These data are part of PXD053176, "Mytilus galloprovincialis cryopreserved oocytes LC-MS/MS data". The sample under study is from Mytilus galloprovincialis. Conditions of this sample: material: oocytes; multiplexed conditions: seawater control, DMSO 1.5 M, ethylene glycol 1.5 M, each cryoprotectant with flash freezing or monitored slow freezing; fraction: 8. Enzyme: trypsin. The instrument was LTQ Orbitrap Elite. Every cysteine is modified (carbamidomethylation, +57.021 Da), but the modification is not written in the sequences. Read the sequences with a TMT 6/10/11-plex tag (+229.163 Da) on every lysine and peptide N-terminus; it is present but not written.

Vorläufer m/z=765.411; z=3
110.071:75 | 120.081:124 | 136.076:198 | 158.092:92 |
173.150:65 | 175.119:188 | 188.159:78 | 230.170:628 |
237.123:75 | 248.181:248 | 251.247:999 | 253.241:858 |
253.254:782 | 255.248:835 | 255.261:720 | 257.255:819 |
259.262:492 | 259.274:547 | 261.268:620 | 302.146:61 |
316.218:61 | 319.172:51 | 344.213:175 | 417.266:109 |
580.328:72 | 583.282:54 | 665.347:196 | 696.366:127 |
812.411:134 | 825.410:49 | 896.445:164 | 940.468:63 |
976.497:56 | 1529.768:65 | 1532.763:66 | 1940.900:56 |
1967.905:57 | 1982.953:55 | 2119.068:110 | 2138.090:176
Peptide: NTYGFQTKAELTYSGR 0.99
Modifications: only the fixed ones
Molecular formula: C97[13C]8H162N24[15N]2O31
Calculated monoisotopic mass: 2293.2108 Da
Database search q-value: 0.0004
Measured neutral mass: 2293.211 Da
What each peak is:
ion	m/z
y1	175.12
y3	319.17
y5	583.28
y6	696.37
y7	825.41
y8	896.45
b1	344.21
b4	665.35
b5	812.41
b6	940.47
y1-NH3	158.09
y3-NH3	302.15
a1	316.22
a2	417.27
a3	580.33
immonium F	120.08
immonium Y	136.08
whole tag	230.17